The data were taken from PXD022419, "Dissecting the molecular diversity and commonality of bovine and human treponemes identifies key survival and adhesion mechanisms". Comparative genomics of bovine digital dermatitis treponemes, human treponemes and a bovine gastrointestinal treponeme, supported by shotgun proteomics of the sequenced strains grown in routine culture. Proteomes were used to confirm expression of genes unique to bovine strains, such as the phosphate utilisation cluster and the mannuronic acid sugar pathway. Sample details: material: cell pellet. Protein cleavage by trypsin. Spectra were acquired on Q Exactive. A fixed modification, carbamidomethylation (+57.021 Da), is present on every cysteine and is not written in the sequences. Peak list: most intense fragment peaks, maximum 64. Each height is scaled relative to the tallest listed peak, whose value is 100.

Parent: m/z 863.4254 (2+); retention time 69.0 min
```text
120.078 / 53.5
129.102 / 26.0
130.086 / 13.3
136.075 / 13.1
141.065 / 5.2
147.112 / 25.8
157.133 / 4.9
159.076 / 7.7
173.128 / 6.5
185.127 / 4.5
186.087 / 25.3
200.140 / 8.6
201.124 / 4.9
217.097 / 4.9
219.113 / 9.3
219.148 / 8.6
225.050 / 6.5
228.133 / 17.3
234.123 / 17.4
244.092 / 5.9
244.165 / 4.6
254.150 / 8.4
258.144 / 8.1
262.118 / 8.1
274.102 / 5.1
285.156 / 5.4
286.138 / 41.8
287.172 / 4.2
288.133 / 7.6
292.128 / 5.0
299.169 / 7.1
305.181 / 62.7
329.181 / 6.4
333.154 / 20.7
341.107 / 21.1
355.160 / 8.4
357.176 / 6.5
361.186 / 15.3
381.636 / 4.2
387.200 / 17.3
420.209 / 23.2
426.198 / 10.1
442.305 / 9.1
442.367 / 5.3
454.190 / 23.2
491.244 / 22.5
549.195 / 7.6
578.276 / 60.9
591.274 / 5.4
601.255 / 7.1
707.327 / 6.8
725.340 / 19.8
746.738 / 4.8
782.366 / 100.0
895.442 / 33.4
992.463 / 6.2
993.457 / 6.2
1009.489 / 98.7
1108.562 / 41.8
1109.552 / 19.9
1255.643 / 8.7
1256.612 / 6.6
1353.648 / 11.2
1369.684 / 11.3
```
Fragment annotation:
ion	m/z
y1+	147.112
y3+	305.181
y4+	420.209
y5+	491.244
y6+	578.276
y7+	725.340
y8+	782.366
y9+	895.442
y10+	1009.489
y11+	1108.562
y13+	1369.684
b3+	286.138
b4+	357.176
y1-H2O+	129.102
y1-NH3+	130.086
y3-H2O+	287.172
y7-H2O+	707.327
y10-NH3+	992.463
b5-NH3+	454.190
b6-NH3+	601.255
a3+	258.144
a4+	329.181
internal SA-H2O	141.065
internal IA-CO	157.133
internal SA	159.076
internal IA	185.127
internal AN	186.087
internal NL-CO	200.140
internal NL	228.133
internal NF-CO	234.123
internal ADG	244.092
internal NF	262.118
internal SAD	274.102
internal NLG	285.156
internal GFS	292.128
internal IAN	299.169
internal ANF	333.154
internal NFV	361.186
Imm-F	120.078
Best match: GDIANFVNLGFSADGTK
ID confidence: 99%
Formula: C76H116N20O26; Calculated monoisotopic mass: 1724.8370 Da; Mass error: -0.4 ppm; Explained intensity: 80%; Precursor neutral mass: 1724.836 Da; Cleavage: one end was not made by the enzyme; Order not shown by the fragments: G1-I3, N5-F6, G15-T16